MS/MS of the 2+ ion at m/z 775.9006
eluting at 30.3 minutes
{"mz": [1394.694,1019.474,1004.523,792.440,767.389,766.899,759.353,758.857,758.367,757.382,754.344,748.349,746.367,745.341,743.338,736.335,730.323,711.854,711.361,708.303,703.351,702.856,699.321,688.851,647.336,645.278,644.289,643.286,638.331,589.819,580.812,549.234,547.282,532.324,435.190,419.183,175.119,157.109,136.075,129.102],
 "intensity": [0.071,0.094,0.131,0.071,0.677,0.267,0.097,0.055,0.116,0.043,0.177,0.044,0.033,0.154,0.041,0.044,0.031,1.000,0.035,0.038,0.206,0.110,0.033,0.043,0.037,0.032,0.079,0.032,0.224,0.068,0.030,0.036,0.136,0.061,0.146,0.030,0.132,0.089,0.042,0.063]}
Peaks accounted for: 129.102 y1-H2O+, 136.075 imm Y, 532.324 b4+, 547.282 y4+, 580.812 b9++, 638.331 b10++, 644.289 y5-H2O+, 645.278 y5-NH3+, 688.851 y11-H2O++, 702.856 b11++, 759.353 y6+, 766.899 prec-H2O++, 767.389 prec-NH3++, 792.440 b6+, 1004.523 b8+, 1019.474 y8+, 1394.694 y11+
Plausible peptides:
- RYVLPYPDRDEK | almost certain
Modified residues: none; Calculated mass: 1549.7889 Da; Mass error: -1.4 ppm; Bonds covered: 7 of 11; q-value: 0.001; Protein: Alpha-2-macroglobulin (LOC127362165, A0A8P4G730); Position in protein: 658-669; Species: Dicentrarchus labrax; Measured neutral mass: 1549.787 Da; Order not shown by the fragments: Y2-L4, P5-Y6, P7-D8

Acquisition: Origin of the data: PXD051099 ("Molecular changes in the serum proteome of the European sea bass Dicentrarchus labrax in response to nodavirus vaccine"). The sample analysed here came from Dicentrarchus labrax. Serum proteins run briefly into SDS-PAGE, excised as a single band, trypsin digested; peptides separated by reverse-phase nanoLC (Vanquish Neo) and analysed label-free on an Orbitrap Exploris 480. Experimental condition: material: blood serum. enzyme=trypsin. Instrument used: Orbitrap Exploris 480.